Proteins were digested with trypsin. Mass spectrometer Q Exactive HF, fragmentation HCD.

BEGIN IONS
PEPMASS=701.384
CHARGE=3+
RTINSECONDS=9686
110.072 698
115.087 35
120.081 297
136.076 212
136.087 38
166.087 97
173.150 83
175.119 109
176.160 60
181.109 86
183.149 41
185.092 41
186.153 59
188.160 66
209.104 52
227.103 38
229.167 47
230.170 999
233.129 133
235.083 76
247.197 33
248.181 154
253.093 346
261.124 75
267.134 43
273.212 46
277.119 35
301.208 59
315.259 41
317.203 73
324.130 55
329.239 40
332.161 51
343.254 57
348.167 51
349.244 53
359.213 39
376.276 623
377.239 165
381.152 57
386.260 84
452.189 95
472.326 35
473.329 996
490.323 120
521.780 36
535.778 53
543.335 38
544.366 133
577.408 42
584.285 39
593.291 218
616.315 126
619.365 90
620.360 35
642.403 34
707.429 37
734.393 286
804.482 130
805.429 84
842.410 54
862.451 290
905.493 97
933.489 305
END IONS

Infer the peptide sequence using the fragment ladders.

With m/z 701.384 and charge 3+, the precursor has a neutral mass of 2101.130 Da.

y series, read from the C-terminus, starting from water plus a proton (19.018):
y1 376.276: +357.258 = K(+229.16)
y2 473.329: +97.053 = P
y3 544.366: +71.037 = A
y4 707.429: +163.063 = Y
y5 804.482: +97.053 = P
Remaining mass between the last y ion and MH+: 1297.66 = unidentified residues

b ladder, read from the N-terminal end, beginning with a proton (1.007):
b1 377.239: +376.232 = F with the terminal +229.16
b2 490.323: +113.084 = L/I
b3 619.365: +129.042 = E
b4 734.393: +115.028 = D
b5 805.429: +71.036 = A
b6 862.451: +57.022 = G
b7 933.489: +71.038 = A

Given the precursor mass, the b ion at 933.489 and the y ion at 804.482 break bonds that are 365.17 apart: unidentified residues

The steps fix (+229.16)-FLEDAGA(365.17 Da)PYAPK(+229.16), where a mass stands for residues that they leave open. Read L as L or I.

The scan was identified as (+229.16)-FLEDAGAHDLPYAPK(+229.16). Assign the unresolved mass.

365.17 = HDL (calculated 365.170)
Whole peptide: calculated 2101.125 Da, measured 2101.130.

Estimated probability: 99%
Fragment assignments:
mz,ion
110.072,H immonium
120.081,F immonium
136.076,Y immonium
181.109,int. AH-CO
209.104,int. AH
230.170,cleaved tag
233.129,int. PY-CO
253.093,int. HD
261.124,int. PY
324.130,int. AHD
332.161,int. PYA
349.244,a1+
376.276,y1+
377.239,b1+
381.152,int. GAHD
473.329,y2+
490.323,b2+
535.778,b8++
544.366,y3+
584.285,b9-H2O++
593.291,b9++
619.365,b3+
707.429,y4+
734.393,b4+
804.482,y5+
805.429,b5+
862.451,b6+
905.493,a7+
933.489,b7+